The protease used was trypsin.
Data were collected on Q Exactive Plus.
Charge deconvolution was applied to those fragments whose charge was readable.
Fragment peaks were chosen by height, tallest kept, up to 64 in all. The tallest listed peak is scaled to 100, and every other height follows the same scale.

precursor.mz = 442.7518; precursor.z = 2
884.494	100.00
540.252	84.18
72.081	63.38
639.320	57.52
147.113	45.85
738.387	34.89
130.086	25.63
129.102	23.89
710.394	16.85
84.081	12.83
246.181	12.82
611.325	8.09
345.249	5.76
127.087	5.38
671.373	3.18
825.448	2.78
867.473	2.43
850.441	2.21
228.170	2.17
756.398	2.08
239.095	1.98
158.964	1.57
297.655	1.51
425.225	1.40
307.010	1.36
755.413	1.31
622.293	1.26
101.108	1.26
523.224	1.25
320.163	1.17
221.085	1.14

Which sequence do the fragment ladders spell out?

The neutral mass is 883.489 Da for the 2+ precursor at m/z 442.7518.

y ladder from the C-terminus, baseline water + proton = 19.018:
y1 147.113: +128.095 = K
y2 246.181: +99.068 = V
y3 345.249: +99.068 = V
y(n) 671.373: +326.124 = tentatively Y + Y
Intact peptide (MH+) less the final y ion: 213.12 = possibly G + R, or N + V (order not shown)

Take a proton (1.007) as the start and read the b series from the N-terminus:
b(n) 425.225: +424.218 = an open gap
b(n) 540.252: +115.027 = D
b(n) 639.320: +99.068 = V
b(n) 738.387: +99.067 = V
Step from the last b ion to MH+ less water: 128.10 = K

The complement of y 671.373 lies 211.09 from b 425.225: possibly N + P (order not shown)

Reading, N- to C-terminus: [213.12][211.09]DVVK (unresolved stretches are given as masses).

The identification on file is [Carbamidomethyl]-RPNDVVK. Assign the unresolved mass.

213.12: [Carbamidomethyl]-R, 213.123 by calculation
211.09: PN, 211.096 by calculation
Its calculated mass is 883.488 Da, and the precursor gives 883.489.

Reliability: probable
Peak identities: 147.113 [y1]; 246.181 [y2]; 345.249 [y3]; 671.373 [y6]; 425.225 [b3]; 540.252 [b4]; 639.320 [b5]; 320.163 [b5++]; 738.387 [b6]; 129.102 [y1-H2O]; 130.086 [y1-NH3]; 228.170 [y2-H2O]; 523.224 [b4-NH3]; 622.293 [b5-NH3]; 611.325 [a5]; 710.394 [a6]; 884.494 [p]; 72.081 [immonium V]; 84.081 [immonium K-NH3]; 101.108 [immonium K]